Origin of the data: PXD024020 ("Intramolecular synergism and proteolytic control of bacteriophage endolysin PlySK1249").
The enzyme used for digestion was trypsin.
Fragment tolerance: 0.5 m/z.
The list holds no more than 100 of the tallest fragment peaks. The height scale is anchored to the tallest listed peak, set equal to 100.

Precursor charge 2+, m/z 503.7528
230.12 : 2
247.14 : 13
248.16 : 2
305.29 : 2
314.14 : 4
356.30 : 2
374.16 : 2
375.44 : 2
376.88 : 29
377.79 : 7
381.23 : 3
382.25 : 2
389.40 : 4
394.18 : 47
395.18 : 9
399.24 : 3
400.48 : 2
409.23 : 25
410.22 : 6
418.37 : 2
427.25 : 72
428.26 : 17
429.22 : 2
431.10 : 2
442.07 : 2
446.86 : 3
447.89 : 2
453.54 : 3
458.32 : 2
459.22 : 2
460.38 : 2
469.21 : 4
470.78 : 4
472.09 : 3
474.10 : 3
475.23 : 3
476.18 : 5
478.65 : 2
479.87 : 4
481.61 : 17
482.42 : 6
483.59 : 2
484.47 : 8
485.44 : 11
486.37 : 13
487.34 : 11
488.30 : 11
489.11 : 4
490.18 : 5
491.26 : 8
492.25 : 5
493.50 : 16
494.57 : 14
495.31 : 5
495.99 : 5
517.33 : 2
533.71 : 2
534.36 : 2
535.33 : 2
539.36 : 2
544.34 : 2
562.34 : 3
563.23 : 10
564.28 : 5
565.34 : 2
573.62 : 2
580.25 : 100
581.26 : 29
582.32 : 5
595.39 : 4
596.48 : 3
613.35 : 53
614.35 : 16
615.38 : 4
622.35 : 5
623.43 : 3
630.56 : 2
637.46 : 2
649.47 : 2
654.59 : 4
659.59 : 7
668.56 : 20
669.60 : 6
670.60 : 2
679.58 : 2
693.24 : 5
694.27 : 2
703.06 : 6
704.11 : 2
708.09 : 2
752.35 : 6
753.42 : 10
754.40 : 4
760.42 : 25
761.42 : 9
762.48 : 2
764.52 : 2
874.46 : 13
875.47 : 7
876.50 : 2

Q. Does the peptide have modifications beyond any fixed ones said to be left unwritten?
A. No.

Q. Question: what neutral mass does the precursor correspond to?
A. It comes to 1005.491 Da, via (m/z − 1.00728) × 2.

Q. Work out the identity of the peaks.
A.
| m/z | ion |
|---|---|
| 247.14 | y2 |
| 394.18 | y3 |
| 580.25 | y4 |
| 314.14 | b3 |
| 427.25 | b4 |
| 613.35 | b5 |
| 760.42 | b6 |
| 874.46 | b7 |
| 230.12 | y2-NH3 |
| 563.23 | y4-NH3 |
| 409.23 | b4-H2O |
| 595.39 | b5-H2O |
| 395.18 | y3 iso1 |
| 410.22 | b4-H2O iso1 |
| 428.26 | b4 iso1 |
| 564.28 | y4-NH3 iso1 |
| 581.26 | y4 iso1 |
| 614.35 | b5 iso1 |
| 761.42 | b6 iso1 |
| 875.47 | b7 iso1 |

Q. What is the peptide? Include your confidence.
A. EIAIWFNN (0.99)

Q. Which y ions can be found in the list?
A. y2, y3 and y4.